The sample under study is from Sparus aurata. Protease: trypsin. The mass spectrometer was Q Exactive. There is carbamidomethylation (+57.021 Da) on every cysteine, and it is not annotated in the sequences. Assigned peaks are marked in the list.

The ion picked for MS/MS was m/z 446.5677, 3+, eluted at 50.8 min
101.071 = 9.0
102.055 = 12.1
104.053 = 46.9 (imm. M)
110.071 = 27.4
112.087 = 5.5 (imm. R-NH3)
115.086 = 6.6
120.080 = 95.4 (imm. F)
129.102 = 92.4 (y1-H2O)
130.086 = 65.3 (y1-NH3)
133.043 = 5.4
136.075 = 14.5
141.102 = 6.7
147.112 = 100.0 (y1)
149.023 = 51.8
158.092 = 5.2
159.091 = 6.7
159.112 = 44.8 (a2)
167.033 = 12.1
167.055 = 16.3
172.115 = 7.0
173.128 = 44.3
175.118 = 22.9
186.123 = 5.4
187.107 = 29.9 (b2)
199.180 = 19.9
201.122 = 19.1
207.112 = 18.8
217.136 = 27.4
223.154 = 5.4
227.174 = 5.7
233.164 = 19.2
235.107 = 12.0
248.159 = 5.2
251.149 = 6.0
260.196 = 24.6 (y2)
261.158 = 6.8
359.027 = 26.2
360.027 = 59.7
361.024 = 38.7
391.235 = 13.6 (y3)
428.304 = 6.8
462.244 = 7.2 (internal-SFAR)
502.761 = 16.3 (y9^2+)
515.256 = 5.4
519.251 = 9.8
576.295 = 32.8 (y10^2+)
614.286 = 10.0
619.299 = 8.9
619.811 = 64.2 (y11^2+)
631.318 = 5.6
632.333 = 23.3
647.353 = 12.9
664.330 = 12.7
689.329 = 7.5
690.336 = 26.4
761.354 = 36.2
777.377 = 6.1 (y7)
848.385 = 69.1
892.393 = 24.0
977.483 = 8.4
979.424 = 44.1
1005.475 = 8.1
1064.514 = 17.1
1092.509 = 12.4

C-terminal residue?
Lysine, K.

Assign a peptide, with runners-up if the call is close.
  VSFARPSSDMIK [very strong]

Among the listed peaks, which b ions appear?
b2.

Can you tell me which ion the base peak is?
m/z 147.112, ion y1, the last residue (K), charge 1+.